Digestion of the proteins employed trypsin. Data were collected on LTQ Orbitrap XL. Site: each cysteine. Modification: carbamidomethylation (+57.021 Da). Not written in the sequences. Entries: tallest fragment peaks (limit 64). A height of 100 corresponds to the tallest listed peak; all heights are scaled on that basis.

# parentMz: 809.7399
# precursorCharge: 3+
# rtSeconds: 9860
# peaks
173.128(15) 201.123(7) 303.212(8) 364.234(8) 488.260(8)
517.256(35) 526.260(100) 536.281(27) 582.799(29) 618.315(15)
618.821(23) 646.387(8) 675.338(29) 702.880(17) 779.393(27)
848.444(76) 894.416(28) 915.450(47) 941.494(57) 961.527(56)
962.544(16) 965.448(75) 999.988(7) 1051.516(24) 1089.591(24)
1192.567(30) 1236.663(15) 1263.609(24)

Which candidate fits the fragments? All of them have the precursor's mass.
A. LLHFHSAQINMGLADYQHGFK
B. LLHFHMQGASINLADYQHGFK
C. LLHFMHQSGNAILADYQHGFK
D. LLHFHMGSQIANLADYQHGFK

It's D: LLHFHMGSQIANLADYQHGFK. Compare the matched b and y ions: 6 for A, 8 for B, 8 for C and 12 for D.

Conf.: 90%
Explained peaks: b3 at 364.23 | y4 at 488.26 | b9-18(2+) at 517.26 | b9(2+) at 526.26 | b10(2+) at 582.80 | b11(2+) at 618.32 | b11(2+)+i at 618.82 | b12(2+) at 675.34 | b6 at 779.39 | y7 at 894.42 | y8 at 965.45 | b9 at 1051.52 | y10 at 1192.57 | y11 at 1263.61
Further peaks fit a co-eluting peptide: GELHVISAHPSPMLSASDPAFQLSDTIEKR, 4+, precursor 809.16. Ions: y2 at 303.21 | b5 at 536.28 | y5 at 646.39 | y7 at 848.44 | y8 at 961.53 | y9 at 1089.59 | y10 at 1236.66